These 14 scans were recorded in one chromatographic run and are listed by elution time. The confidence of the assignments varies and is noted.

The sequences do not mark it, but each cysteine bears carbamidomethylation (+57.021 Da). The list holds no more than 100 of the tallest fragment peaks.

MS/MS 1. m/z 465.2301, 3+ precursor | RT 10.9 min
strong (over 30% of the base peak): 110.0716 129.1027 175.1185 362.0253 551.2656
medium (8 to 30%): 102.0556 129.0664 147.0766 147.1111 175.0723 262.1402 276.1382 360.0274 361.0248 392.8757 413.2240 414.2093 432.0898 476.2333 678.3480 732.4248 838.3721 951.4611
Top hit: unknown

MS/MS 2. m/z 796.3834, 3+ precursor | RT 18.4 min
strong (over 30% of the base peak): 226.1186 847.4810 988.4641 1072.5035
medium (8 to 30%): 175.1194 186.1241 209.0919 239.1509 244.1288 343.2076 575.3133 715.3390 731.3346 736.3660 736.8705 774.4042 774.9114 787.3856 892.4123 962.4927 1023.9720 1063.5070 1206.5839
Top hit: DKPASSSQDHKEDDGWTTVKR (0.90)
Precursor mass error: +5.6 ppm
Annotated peaks: y1 (175.12) | b2-H2O (226.12) | b2 (244.13) | y19^3 (715.34) | y12^2 (736.37) | y12^2 M+1 (736.87) | y7 (847.48) | y15-H2O^2 (892.41) | y8 (962.49) | y17^2 (988.46) | y18^2 (1023.97) | y19-H2O^2 (1063.51) | y19^2 (1072.50) | y10 (1206.58)

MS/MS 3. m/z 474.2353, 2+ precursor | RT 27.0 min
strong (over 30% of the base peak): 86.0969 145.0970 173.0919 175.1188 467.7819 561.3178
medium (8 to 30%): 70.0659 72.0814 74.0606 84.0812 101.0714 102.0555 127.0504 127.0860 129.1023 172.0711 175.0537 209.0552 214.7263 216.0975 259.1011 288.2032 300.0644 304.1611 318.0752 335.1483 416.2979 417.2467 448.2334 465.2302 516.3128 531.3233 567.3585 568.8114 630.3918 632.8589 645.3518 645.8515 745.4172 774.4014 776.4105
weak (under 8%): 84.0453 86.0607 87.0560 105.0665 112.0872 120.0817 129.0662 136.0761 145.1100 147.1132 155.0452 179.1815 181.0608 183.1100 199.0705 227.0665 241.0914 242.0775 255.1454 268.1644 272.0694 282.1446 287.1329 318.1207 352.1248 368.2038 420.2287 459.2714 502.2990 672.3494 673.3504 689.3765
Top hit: NGMVEIER (0.70); alternatively other (0.30)
Annotated peaks: V immonium (72.08) | E-H2O immonium (84.05) | L/I immonium (86.10) | a1 (87.06) | E immonium (102.06) | R-NH3 immonium (112.09) | b2-NH3 (155.05) | b2 (172.07) | y1 (175.12) | y2-NH3 (287.13) | y2 (304.16) | y3 (417.25) | prec-H2O^2 (465.23) | y5 (645.35) | y6 (776.41)

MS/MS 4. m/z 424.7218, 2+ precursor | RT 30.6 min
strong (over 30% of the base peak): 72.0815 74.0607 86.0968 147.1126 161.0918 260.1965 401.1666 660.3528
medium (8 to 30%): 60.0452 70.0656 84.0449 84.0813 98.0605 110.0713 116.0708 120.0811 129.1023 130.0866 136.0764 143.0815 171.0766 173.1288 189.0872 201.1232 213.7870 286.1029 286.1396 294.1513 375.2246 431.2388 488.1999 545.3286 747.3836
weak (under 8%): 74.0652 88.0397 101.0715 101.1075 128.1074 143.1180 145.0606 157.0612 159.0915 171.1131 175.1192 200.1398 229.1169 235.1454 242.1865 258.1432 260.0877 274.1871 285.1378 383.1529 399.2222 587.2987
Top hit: TSDGIDIK (0.90)
Precursor mass error: +0.4 ppm
Annotated peaks: S immonium (60.05) | a1 (74.06) | K-NH3 immonium (84.08) | L/I immonium (86.10) | D immonium (88.04) | K immonium (101.11) | y1-H2O (129.10) | y1-NH3 (130.09) | int. GI-CO (143.12) | y1 (147.11) | a2 (161.09) | b2-H2O (171.08) | int. GI (171.11) | b2 (189.09) | int. ID-CO (201.12) | int. ID (229.12) | y2-H2O (242.19) | int. SDG (260.09) | y2 (260.20) | b3-H2O (286.10) | int. DGI (286.14) | y3 (375.22) | int. GIDI (399.22) | int. DGID (401.17) | y5 (545.33) | y6 (660.35) | y7 (747.38)

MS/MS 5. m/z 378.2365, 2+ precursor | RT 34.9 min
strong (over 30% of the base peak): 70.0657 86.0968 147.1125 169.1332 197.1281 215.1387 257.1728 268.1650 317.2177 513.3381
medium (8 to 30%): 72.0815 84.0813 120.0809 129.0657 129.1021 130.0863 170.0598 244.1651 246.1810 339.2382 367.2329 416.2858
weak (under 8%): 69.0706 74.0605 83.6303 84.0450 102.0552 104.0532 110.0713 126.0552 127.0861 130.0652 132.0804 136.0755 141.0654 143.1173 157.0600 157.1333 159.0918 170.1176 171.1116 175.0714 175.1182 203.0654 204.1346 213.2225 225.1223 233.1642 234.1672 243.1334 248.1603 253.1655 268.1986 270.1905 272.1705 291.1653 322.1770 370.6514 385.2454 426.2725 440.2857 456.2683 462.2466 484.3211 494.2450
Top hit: EIPVAVK (0.80); alternatively other (0.20)
Annotated peaks: P immonium (70.07) | V immonium (72.08) | E-H2O immonium (84.05) | K-NH3 immonium (84.08) | L/I immonium (86.10) | a1 (102.06) | y1-H2O (129.10) | y1-NH3 (130.09) | int. VA-CO (143.12) | y1 (147.11) | int. PV-CO (169.13) | int. VA (171.11) | int. PV (197.13) | a2 (215.14) | b2-H2O (225.12) | b2 (243.13) | y2 (246.18) | y5^2 (257.17) | int. PVA (268.17) | y3 (317.22) | b3-H2O (322.18) | int. PVAV (367.23) | y4 (416.29) | y5 (513.34)

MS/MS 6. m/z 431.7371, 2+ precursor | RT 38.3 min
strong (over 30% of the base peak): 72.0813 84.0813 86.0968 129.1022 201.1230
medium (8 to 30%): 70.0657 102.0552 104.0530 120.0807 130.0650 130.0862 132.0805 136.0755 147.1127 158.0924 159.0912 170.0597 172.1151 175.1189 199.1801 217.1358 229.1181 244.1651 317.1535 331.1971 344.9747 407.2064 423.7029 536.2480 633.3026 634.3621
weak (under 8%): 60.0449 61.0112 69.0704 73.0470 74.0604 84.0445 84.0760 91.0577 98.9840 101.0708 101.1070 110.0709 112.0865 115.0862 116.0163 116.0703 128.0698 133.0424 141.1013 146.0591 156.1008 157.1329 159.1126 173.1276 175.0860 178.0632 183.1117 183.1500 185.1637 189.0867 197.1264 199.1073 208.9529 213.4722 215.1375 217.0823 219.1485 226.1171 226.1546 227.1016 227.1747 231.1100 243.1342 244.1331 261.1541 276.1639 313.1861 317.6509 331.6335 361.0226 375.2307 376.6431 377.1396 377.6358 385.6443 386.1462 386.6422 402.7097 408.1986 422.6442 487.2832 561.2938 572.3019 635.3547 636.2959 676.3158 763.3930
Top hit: VEFGVSPK (0.90)
Precursor mass error: +0.0 ppm
Annotated peaks: S immonium (60.04) | P immonium (70.07) | V immonium (72.08) | E-H2O immonium (84.04) | K-NH3 immonium (84.08) | K immonium (101.11) | E immonium (102.06) | F immonium (120.08) | y1-H2O (129.10) | y1-NH3 (130.09) | y1 (147.11) | a2 (201.12) | y2-H2O (226.15) | b2 (229.12) | y2 (244.17) | y3-H2O (313.19) | y3 (331.20) | y5 (487.28) | y7 (763.39)

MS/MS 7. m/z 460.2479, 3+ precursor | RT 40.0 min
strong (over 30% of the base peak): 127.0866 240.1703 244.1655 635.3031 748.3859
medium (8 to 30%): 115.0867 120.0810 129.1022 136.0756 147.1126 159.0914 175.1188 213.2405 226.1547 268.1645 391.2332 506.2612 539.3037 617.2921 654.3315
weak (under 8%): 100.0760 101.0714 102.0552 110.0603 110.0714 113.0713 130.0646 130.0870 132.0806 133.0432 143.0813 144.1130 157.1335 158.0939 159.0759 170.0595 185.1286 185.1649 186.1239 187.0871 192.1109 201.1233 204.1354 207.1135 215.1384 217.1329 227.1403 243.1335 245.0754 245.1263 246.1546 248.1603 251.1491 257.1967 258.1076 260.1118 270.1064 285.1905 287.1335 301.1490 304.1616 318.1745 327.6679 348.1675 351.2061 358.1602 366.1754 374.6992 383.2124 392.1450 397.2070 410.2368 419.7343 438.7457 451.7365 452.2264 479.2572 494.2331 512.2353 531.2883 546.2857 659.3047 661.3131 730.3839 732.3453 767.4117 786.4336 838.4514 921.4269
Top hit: unidentified

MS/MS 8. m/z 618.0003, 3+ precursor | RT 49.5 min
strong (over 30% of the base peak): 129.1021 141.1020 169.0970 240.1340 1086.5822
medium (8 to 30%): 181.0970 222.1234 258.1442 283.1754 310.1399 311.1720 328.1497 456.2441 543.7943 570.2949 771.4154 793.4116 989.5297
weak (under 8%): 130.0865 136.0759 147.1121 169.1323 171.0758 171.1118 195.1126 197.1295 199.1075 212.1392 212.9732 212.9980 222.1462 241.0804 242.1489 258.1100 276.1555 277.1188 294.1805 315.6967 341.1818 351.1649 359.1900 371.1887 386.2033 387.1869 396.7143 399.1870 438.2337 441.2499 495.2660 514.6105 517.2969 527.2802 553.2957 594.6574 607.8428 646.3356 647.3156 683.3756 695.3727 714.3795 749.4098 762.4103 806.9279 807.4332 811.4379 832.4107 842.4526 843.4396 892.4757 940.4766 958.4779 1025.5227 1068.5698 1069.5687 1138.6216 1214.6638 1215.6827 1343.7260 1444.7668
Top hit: none found

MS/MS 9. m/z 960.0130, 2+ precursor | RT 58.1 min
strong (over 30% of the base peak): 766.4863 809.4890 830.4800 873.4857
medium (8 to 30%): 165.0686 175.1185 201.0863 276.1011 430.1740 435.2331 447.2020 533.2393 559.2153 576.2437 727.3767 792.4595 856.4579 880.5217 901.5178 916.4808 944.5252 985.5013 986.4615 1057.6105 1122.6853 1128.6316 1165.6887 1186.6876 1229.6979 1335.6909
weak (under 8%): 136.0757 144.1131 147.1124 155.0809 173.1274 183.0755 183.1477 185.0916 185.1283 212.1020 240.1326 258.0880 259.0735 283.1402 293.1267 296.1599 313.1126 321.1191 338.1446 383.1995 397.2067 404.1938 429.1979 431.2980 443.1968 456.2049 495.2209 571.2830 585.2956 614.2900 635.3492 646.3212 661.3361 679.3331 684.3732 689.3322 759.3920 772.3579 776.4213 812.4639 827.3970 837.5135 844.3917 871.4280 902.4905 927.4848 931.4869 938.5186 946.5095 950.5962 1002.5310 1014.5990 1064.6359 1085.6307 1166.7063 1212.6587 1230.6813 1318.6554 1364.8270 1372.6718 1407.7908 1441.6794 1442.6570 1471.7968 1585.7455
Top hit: not identified

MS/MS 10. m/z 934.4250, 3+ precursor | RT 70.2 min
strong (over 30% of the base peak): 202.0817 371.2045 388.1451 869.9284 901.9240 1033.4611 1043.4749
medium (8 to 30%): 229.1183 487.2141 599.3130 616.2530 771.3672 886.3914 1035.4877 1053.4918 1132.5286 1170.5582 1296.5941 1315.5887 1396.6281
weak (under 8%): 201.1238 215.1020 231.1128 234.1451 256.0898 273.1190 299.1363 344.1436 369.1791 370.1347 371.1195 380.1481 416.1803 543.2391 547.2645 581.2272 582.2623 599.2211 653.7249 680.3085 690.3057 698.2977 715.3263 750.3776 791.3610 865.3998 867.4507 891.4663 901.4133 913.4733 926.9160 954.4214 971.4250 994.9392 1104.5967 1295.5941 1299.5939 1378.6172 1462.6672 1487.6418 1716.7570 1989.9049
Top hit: none found

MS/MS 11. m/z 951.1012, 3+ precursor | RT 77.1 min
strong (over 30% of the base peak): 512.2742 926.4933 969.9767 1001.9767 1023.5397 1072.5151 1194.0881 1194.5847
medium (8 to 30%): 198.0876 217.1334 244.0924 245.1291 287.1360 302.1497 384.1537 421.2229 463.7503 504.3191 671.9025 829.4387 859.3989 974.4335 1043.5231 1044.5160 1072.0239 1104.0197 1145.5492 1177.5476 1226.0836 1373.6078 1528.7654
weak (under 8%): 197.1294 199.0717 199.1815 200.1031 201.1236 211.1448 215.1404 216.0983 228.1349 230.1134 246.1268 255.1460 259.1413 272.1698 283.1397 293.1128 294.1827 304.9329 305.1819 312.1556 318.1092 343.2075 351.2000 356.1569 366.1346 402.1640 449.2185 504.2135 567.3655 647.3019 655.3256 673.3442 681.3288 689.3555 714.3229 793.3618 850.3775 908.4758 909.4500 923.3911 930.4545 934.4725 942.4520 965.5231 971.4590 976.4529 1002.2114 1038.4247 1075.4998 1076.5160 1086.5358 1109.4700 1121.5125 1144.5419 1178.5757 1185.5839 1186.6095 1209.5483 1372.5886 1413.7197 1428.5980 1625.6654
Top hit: WTEEYDHFTFAQSWPPGVCAVAPR (0.85); alternatively other (0.15)
Precursor mass error: -1.5 ppm
Annotated peaks: y2-NH3 (255.15) | y2 (272.17) | int. AQS (287.14) | y3 (343.21) | int. PPGV (351.20) | y9^2 (463.75) | y10^2 (512.27) | y6 (673.34) | y8 (829.44) | y9-NH3 (909.45) | y9 (926.49) | y10 (1023.54) | y19^2 (1072.02) | y20-H2O^2 (1144.54) | y21-NH3^2 (1209.55) | b13-NH3 (1625.67)

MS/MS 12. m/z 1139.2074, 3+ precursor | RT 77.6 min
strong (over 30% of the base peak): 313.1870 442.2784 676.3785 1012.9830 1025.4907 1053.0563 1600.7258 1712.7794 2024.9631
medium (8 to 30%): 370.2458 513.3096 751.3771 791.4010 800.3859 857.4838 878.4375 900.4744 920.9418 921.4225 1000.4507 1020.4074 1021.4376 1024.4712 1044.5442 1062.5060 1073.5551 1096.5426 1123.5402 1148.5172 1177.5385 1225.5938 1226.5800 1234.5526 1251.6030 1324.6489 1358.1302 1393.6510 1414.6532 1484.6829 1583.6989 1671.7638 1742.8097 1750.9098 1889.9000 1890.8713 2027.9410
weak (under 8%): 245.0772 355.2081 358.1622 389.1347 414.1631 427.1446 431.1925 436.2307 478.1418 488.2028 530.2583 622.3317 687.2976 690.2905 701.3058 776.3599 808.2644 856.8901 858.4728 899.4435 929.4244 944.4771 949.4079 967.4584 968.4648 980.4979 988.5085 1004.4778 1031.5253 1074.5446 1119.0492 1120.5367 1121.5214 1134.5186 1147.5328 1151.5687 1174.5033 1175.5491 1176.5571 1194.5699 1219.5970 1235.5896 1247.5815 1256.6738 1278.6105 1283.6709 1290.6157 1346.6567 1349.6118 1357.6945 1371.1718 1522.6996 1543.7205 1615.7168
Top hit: unassigned

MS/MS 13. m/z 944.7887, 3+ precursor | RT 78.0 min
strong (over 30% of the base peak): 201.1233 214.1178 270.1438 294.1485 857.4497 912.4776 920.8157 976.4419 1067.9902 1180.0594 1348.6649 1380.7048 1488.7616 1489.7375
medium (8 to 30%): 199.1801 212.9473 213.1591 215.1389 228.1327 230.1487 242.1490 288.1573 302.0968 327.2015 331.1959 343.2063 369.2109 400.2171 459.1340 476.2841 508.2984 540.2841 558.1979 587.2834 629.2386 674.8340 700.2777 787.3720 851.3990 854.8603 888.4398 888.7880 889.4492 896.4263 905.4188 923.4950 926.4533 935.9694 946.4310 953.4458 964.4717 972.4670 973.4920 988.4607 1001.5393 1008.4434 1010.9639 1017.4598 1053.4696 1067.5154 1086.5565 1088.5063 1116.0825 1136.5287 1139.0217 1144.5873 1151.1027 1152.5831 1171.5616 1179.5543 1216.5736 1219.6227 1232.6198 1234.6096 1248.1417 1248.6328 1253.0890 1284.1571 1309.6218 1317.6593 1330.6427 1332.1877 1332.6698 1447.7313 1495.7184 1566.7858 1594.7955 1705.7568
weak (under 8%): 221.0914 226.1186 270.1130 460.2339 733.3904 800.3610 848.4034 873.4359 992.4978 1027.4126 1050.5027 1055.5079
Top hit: no reliable match

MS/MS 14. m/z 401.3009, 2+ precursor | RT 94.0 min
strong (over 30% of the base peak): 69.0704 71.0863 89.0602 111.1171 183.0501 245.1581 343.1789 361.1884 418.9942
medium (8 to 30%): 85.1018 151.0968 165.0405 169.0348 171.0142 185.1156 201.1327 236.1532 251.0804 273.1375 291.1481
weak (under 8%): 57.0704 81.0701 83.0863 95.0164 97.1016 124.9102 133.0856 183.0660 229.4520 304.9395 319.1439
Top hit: none found

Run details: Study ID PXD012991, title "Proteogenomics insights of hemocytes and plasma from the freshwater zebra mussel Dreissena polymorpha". Organism: Dreissena polymorpha. The protein sample was treated with trypsin for digestion. Acquisition instrument: Q Exactive.